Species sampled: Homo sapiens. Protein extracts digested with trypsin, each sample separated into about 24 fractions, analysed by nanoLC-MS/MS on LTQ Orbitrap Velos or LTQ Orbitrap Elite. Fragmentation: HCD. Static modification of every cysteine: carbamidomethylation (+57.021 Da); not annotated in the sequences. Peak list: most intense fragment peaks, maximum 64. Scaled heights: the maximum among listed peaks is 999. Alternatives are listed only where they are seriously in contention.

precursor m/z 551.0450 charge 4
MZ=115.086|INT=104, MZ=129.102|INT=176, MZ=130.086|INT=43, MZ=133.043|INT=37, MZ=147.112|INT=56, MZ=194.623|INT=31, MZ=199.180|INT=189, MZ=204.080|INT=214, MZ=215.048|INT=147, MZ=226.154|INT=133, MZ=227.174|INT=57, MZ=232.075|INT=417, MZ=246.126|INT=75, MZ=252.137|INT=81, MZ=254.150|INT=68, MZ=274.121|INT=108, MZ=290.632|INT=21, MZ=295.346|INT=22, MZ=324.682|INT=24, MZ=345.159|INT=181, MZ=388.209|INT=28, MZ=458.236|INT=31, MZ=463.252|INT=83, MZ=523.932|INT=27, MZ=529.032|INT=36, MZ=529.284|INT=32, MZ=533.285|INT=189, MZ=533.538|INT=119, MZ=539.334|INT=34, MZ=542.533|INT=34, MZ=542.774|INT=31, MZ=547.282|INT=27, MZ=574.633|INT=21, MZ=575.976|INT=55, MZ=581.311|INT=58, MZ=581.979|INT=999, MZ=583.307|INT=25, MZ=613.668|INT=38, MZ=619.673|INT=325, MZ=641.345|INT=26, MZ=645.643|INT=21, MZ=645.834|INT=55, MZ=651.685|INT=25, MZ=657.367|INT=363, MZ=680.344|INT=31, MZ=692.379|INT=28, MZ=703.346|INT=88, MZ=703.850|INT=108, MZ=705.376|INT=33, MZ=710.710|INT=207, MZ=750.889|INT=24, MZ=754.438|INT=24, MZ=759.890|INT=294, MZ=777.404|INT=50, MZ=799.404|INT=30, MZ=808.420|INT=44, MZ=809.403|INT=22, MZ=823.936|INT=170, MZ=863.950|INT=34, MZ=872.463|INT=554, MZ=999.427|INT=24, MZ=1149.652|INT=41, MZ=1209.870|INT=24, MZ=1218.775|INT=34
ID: ACLLPKLDELRDEGKASSAK
Match confidence: high
Chemical formula: C93H161N27O32S
Calculated mass: 2200.1522 Da
Explained intensity: 82%
Bond coverage: 13 of 19
Observed mass: 2200.151 Da
Residues whose order the peaks leave open: L10-D12, G14-K15, A16-A19
Annotated peaks: 581.979 (y16+++), 872.463 (y16++), 232.075 (b2), 657.367 (y18+++), 619.673 (y17+++), 759.890 (y14++), 204.080 (a2), 710.710 (y19+++), 199.180 (LL-CO internal), 533.285 (y19++++), 345.159 (b3), 129.102 (y1-H2O), 823.936 (y15++), 226.154 (PK internal), 533.538 (y19++++ isotope), 703.850 (y13++ isotope), 274.121 (CL internal), 703.346 (y13++), 463.252 (y5), 246.126 (CL-CO internal), 581.311 (y11++), 227.174 (LL internal), 147.112 (y1), 645.834 (y12++), 777.404 (y8), 130.086 (y1-NH3), 133.043 (immonium C(cam)), 863.950 (y16-NH3++), 458.236 (b4), 583.307 (PKLDE internal), 750.889 (y14-H2O++), 324.682 (y7++)